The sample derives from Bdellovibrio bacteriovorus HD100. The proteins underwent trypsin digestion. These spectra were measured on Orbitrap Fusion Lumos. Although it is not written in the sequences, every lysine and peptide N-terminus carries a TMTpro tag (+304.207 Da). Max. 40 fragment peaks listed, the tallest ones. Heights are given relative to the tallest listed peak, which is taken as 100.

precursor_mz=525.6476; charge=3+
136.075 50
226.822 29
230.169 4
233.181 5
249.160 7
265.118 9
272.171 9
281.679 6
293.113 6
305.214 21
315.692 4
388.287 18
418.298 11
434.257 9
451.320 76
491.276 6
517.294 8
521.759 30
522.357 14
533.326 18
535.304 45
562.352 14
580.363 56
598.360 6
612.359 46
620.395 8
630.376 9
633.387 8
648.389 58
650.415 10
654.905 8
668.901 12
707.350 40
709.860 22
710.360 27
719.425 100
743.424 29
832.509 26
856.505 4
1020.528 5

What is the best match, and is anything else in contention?
ETIALYEK - near certain

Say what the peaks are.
[(719.43, "b4"), (451.32, "y1"), (648.39, "b3"), (580.36, "y2"), (136.08, "Y immonium"), (535.30, "b2"), (743.42, "y3"), (832.51, "b5"), (305.21, "cleaved tag"), (562.35, "y2-H2O"), (434.26, "b1"), (265.12, "internal-YE-CO"), (630.38, "b3-H2O"), (620.40, "a3"), (517.29, "b2-H2O"), (293.11, "internal-YE"), (281.68, "y2-H2O++"), (856.51, "y4")]